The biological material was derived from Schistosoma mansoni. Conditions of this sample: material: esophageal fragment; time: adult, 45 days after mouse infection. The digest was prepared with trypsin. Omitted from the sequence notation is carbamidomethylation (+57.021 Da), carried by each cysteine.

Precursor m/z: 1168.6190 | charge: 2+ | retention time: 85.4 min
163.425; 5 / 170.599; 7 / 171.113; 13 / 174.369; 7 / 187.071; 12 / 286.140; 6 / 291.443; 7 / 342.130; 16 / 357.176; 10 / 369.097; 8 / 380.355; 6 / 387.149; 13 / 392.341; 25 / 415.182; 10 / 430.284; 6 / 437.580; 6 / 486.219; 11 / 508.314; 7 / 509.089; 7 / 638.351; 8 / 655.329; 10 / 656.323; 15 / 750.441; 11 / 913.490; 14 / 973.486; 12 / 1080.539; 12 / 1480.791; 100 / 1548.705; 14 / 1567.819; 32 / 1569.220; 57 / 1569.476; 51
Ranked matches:
  AVVGEEALSPEDLLYLEFLTK (0.90)
Chemical formula: C108H170N22O35
Monoisotopic mass: 2335.2199 Da
Mass error: +1.5 ppm
Intensity explained: 46%
Bond coverage: 7 of 20
Organism: Schistosoma mansoni
Measured neutral mass: 2335.223 Da
Stretches of unproven order: A1-V2, V3-A7, P10-L14, L16-E17, F18-K21
Assigned peaks:
* 171.113 = b2
* 286.140 = internal VGE
* 342.130 = internal PED
* 387.149 = internal GEEA
* 415.182 = internal VGEE
* 508.314 = y4
* 656.323 = b7
* 750.441 = y6
* 913.490 = y7
* 1480.791 = y12
* 1567.819 = y13